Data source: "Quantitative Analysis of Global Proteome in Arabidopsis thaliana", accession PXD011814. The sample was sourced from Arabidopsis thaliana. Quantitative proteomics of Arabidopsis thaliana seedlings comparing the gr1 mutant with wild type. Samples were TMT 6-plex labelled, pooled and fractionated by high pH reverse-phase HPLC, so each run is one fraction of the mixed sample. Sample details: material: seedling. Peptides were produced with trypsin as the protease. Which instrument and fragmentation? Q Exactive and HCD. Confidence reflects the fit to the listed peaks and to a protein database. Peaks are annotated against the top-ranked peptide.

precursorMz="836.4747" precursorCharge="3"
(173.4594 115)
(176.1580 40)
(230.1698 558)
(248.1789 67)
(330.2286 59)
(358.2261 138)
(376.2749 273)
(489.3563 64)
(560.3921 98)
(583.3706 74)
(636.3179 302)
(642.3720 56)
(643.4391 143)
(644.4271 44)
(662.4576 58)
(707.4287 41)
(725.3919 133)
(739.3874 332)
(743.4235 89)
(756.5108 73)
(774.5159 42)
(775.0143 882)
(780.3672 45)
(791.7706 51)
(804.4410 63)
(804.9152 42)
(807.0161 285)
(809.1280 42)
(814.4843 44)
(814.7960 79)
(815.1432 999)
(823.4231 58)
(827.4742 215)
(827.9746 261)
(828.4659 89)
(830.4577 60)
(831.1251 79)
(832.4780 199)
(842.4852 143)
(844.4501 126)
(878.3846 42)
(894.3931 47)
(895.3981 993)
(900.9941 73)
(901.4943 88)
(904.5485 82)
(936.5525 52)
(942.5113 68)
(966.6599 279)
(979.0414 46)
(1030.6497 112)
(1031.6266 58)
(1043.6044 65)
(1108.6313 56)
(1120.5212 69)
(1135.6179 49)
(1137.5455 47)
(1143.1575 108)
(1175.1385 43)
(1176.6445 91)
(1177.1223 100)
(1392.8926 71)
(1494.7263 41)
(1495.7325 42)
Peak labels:
376.2749 → y1 +K(tmt)
489.3563 → y2 +I
560.3921 → y3 +A
707.4287 → y4 +M(ox)
1030.6497 → y7 +PLL
807.0161 → y10 2+ +PQK(tmt)
936.5525 → y13 2+ +GSD
358.2261 → b1 +(tmt)-Q
636.3179 → b3 +YD
780.3672 → b5 +GS
895.3981 → b6 +D
1120.5212 → b8 +PQ
739.3874 → b9 2+ +K(tmt)
844.4501 → b11 2+ +PL
900.9941 → b12 2+ +L
756.5108 → y5-CH4SO
775.0143 → y10-CH4SO 2+
904.5485 → y13-CH4SO 2+
878.3846 → b6-NH3
330.2286 → a1
815.1432 → precursor-CH4SO 3+
830.4577 → precursor-H2O 3+
583.3706 → int. PQK(tmt)
230.1698 → tag ion
901.4943 → b12 2+ isotope
Proposed sequence: (tmt)-QYDGSDPQK(tmt)PLLM(ox)AIK(tmt) (prob. 99%)
PTMs: a TMT 6/10/11-plex tag on the N-terminus, a TMT 6/10/11-plex tag on K9, oxidation on M13 and a TMT 6/10/11-plex tag on K16 | Molecular formula: C104[13C]12H190N23[15N]3O32S | Calculated mass: 2506.4074 Da | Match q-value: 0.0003